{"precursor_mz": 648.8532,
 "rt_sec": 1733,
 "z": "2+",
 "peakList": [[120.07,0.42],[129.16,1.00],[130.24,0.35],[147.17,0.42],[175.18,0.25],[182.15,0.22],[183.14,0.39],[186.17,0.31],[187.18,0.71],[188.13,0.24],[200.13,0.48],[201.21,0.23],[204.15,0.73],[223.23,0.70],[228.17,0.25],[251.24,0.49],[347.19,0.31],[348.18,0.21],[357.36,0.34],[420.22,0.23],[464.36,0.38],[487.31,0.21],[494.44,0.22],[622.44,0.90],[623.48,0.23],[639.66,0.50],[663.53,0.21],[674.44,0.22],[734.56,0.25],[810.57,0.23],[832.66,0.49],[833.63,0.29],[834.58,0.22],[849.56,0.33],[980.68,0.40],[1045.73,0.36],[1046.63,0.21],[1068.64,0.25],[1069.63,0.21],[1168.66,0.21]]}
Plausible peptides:
1) KGTSIFTNMIGK	very strong, 99%
Modifications: none; Monoisotopic mass: 1295.6908 Da; Precursor mass error: +0.8 ppm; Cleavages seen: 7 of 11; From protein: Metalloprotease TldD homolog (tldD, P57478); Residues: 278-289; Stretches of unproven order: T3-I5, T7-N8, M9-I10
What each peak is:
Imm-F 120.07
y1-H2O 129.16
y1 147.17
b2 186.17
y2-NH3 187.18
y2 204.15
b5 487.31
precursor-H2O++ 639.66
y6 663.53
y7 810.57
b8 849.56
y11 1168.66

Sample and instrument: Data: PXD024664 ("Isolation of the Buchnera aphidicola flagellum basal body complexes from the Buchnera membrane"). The material is from Buchnera aphidicola str. APS (Acyrthosiphon pisum). Conditions of this sample: strain: APS (symbiont of Acyrthosiphon pisum); material: Buchnera cells isolated from pea aphids; host: Acyrthosiphon pisum line LSR1, 4th instar. Enzymatic digestion was performed using trypsin. The instrument was Orbitrap Fusion. Expect fragment mass errors of up to 0.5 m/z.